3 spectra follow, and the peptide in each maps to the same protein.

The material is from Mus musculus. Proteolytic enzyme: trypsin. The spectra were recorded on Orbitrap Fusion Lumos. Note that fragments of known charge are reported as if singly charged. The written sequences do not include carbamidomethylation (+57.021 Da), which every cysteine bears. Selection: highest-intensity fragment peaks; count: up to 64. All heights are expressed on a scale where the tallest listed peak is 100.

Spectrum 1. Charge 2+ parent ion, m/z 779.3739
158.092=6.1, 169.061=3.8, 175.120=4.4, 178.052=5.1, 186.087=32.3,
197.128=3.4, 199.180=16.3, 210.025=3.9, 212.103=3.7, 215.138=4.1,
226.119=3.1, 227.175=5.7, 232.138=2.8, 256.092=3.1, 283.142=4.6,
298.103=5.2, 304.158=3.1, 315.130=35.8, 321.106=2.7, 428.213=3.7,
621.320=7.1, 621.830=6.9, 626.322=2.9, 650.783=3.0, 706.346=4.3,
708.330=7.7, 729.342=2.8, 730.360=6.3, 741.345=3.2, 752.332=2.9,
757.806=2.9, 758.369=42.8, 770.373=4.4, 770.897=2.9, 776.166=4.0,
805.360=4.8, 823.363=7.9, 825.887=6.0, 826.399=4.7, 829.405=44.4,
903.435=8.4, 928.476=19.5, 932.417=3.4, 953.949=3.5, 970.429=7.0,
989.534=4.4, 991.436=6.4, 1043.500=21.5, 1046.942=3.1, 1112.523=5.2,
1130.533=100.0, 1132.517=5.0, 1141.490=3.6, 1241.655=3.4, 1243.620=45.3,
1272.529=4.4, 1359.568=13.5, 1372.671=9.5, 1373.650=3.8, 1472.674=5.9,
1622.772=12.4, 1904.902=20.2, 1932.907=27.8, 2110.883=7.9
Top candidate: NAEISDVAPVEET[Formyl]R
Confidence: high
Next best: none
Peaks accounted for:
158.092=6.1 "a_2+", 169.061=3.8 "b_2-NH3+", 175.120=4.4 "y_1+", 178.052=5.1 "unknown", 186.087=32.3 "b_2+",
197.128=3.4 "internal PV", 199.180=16.3 "unknown", 210.025=3.9 "unknown", 212.103=3.7 "unknown", 215.138=4.1 "unknown",
226.119=3.1 "unknown", 227.175=5.7 "unknown", 232.138=2.8 "unknown", 256.092=3.1 "unknown", 283.142=4.6 "unknown",
298.103=5.2 "b_3-NH3+", 304.158=3.1 "y_2+", 315.130=35.8 "b_3+", 321.106=2.7 "unknown", 428.213=3.7 "b_4+",
621.320=7.1 "unknown", 621.830=6.9 "unknown", 626.322=2.9 "unknown", 650.783=3.0 "unknown", 706.346=4.3 "unknown",
708.330=7.7 "unknown", 729.342=2.8 "b_7+", 730.360=6.3 "unknown", 741.345=3.2 "y_6-NH3+", 752.332=2.9 "unknown",
757.806=2.9 "unknown", 758.369=42.8 "y_6+", 770.373=4.4 "prec-H2O++", 770.897=2.9 "unknown", 776.166=4.0 "unknown",
805.360=4.8 "unknown", 823.363=7.9 "unknown", 825.887=6.0 "unknown", 826.399=4.7 "unknown", 829.405=44.4 "y_7+",
903.435=8.4 "unknown", 928.476=19.5 "y_8+", 932.417=3.4 "unknown", 953.949=3.5 "unknown", 970.429=7.0 "unknown",
989.534=4.4 "unknown", 991.436=6.4 "unknown", 1043.500=21.5 "y_9+", 1046.942=3.1 "unknown", 1112.523=5.2 "y_10-H2O+",
1130.533=100.0 "y_10+", 1132.517=5.0 "unknown", 1141.490=3.6 "unknown", 1241.655=3.4 "unknown", 1243.620=45.3 "y_11+",
1272.529=4.4 "unknown", 1359.568=13.5 "unknown", 1372.671=9.5 "y_12+", 1373.650=3.8 "unknown", 1472.674=5.9 "unknown",
1622.772=12.4 "unknown", 1904.902=20.2 "unknown", 1932.907=27.8 "unknown", 2110.883=7.9 "unknown"

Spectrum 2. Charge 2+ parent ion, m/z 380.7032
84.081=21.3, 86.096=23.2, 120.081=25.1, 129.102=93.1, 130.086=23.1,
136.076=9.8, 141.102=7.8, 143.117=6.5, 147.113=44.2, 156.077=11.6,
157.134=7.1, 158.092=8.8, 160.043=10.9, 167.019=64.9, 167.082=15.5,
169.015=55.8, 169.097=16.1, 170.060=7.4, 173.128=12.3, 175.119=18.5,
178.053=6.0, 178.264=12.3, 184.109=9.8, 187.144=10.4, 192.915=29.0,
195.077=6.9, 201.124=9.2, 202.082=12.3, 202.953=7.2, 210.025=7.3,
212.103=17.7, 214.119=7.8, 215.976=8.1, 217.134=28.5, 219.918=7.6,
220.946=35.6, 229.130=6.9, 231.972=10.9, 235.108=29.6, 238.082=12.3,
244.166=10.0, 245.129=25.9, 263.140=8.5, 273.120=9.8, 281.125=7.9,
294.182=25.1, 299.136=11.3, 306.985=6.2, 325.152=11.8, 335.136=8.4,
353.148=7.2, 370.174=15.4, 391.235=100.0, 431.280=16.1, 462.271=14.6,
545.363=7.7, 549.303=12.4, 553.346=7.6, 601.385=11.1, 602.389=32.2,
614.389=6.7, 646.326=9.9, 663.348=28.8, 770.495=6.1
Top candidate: PNSAPFK
Confidence: very high
Next best: none
Peaks accounted for:
84.081=21.3 "immonium K-NH3", 86.096=23.2 "unknown", 120.081=25.1 "immonium F", 129.102=93.1 "y_1-H2O+", 130.086=23.1 "y_1-NH3+",
136.076=9.8 "unknown", 141.102=7.8 "unknown", 143.117=6.5 "unknown", 147.113=44.2 "y_1+", 156.077=11.6 "unknown",
157.134=7.1 "unknown", 158.092=8.8 "unknown", 160.043=10.9 "unknown", 167.019=64.9 "unknown", 167.082=15.5 "unknown",
169.015=55.8 "unknown", 169.097=16.1 "unknown", 170.060=7.4 "unknown", 173.128=12.3 "unknown", 175.119=18.5 "unknown",
178.053=6.0 "unknown", 178.264=12.3 "unknown", 184.109=9.8 "a_2+", 187.144=10.4 "unknown", 192.915=29.0 "unknown",
195.077=6.9 "b_2-NH3+", 201.124=9.2 "unknown", 202.082=12.3 "unknown", 202.953=7.2 "unknown", 210.025=7.3 "unknown",
212.103=17.7 "b_2+", 214.119=7.8 "unknown", 215.976=8.1 "unknown", 217.134=28.5 "unknown", 219.918=7.6 "unknown",
220.946=35.6 "unknown", 229.130=6.9 "unknown", 231.972=10.9 "unknown", 235.108=29.6 "unknown", 238.082=12.3 "unknown",
244.166=10.0 "unknown", 245.129=25.9 "unknown", 263.140=8.5 "unknown", 273.120=9.8 "internal NSA", 281.125=7.9 "b_3-H2O+",
294.182=25.1 "y_2+", 299.136=11.3 "b_3+", 306.985=6.2 "unknown", 325.152=11.8 "unknown", 335.136=8.4 "unknown",
353.148=7.2 "b_4-NH3+", 370.174=15.4 "b_4+", 391.235=100.0 "y_3+", 431.280=16.1 "unknown", 462.271=14.6 "y_4+",
545.363=7.7 "unknown", 549.303=12.4 "y_5+", 553.346=7.6 "unknown", 601.385=11.1 "unknown", 602.389=32.2 "unknown",
614.389=6.7 "unknown", 646.326=9.9 "y_6-NH3+", 663.348=28.8 "y_6+", 770.495=6.1 "unknown"

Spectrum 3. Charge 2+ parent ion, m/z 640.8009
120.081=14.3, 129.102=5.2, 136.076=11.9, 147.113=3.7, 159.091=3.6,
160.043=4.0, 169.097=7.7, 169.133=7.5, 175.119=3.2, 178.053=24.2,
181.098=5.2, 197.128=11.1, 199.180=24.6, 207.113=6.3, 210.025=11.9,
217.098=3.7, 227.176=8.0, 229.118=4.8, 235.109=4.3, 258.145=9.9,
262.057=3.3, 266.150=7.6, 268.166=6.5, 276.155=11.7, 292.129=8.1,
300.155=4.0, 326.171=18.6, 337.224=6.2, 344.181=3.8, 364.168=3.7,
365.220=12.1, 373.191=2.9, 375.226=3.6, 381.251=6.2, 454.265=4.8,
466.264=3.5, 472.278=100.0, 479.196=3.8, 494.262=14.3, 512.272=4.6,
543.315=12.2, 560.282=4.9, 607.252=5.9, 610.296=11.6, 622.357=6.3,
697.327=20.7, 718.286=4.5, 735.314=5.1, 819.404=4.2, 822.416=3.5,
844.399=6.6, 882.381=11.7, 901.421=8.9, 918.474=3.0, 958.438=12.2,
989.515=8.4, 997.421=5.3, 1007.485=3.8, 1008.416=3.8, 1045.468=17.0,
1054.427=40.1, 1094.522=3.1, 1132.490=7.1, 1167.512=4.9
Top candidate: LLGDFQQS[Formyl]CGK
Confidence: high
Next best: none
Peaks accounted for:
120.081=14.3 "immonium F", 129.102=5.2 "y_1-H2O+", 136.076=11.9 "unknown", 147.113=3.7 "y_1+", 159.091=3.6 "unknown",
160.043=4.0 "unknown", 169.097=7.7 "unknown", 169.133=7.5 "unknown", 175.119=3.2 "unknown", 178.053=24.2 "unknown",
181.098=5.2 "unknown", 197.128=11.1 "unknown", 199.180=24.6 "a_2+", 207.113=6.3 "unknown", 210.025=11.9 "unknown",
217.098=3.7 "unknown", 227.176=8.0 "b_2+", 229.118=4.8 "unknown", 235.109=4.3 "unknown", 258.145=9.9 "unknown",
262.057=3.3 "unknown", 266.150=7.6 "unknown", 268.166=6.5 "unknown", 276.155=11.7 "unknown", 292.129=8.1 "unknown",
300.155=4.0 "unknown", 326.171=18.6 "unknown", 337.224=6.2 "unknown", 344.181=3.8 "unknown", 364.168=3.7 "y_3+",
365.220=12.1 "unknown", 373.191=2.9 "unknown", 375.226=3.6 "unknown", 381.251=6.2 "unknown", 454.265=4.8 "unknown",
466.264=3.5 "unknown", 472.278=100.0 "unknown", 479.196=3.8 "y_4+", 494.262=14.3 "unknown", 512.272=4.6 "unknown",
543.315=12.2 "unknown", 560.282=4.9 "unknown", 607.252=5.9 "y_5+", 610.296=11.6 "unknown", 622.357=6.3 "unknown",
697.327=20.7 "unknown", 718.286=4.5 "y_6-NH3+", 735.314=5.1 "y_6+", 819.404=4.2 "unknown", 822.416=3.5 "unknown",
844.399=6.6 "unknown", 882.381=11.7 "y_7+", 901.421=8.9 "unknown", 918.474=3.0 "unknown", 958.438=12.2 "unknown",
989.515=8.4 "unknown", 997.421=5.3 "y_8+", 1007.485=3.8 "unknown", 1008.416=3.8 "unknown", 1045.468=17.0 "unknown",
1054.427=40.1 "y_9+", 1094.522=3.1 "unknown", 1132.490=7.1 "unknown", 1167.512=4.9 "y_10+"

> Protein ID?
Guanine nucleotide-binding protein-like 3 (Gnl3, Q8CI11).

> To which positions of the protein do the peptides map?
PNSAPFK (51-57), LLGDFQQSCGK (238-248), NAEISDVAPVEETR (489-502).

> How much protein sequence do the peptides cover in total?
Residues covered: 32; residues in the protein: 538; coverage: 6%.